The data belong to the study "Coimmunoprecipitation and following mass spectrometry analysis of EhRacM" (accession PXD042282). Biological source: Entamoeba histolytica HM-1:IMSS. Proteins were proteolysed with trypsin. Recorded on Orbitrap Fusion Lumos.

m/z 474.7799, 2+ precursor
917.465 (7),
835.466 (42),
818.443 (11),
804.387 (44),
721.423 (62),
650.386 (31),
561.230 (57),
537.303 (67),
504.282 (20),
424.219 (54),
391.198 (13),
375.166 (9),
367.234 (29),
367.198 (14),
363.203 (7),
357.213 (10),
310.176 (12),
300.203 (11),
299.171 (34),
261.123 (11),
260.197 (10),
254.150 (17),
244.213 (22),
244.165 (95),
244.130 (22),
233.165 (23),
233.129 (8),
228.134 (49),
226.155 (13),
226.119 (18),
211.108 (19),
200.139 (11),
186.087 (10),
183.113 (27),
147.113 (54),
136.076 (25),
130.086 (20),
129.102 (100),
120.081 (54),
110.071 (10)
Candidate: LNALIGGYK
Conf.: 99%
Lower-ranked matches: n/a
Error: +1.3 ppm | Matched intensity: 54% | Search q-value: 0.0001 | Protein's organism: Entamoeba histolytica | Residues whose order the peaks leave open: none
Peaks accounted for: y1-H2O (129.102), y5 (537.303), y7 (721.423), y4 (424.219), y1 (147.113), b2 (228.134), y8 (835.466), b3 (299.171), y6 (650.386), imm(Y) (136.076), y1-NH3 (130.086), b2-NH3 (211.108), y3 (367.198), int(IGGY) (391.198), y2 (310.176), y8-NH3 (818.443), a2 (200.139), int(NA) (186.087)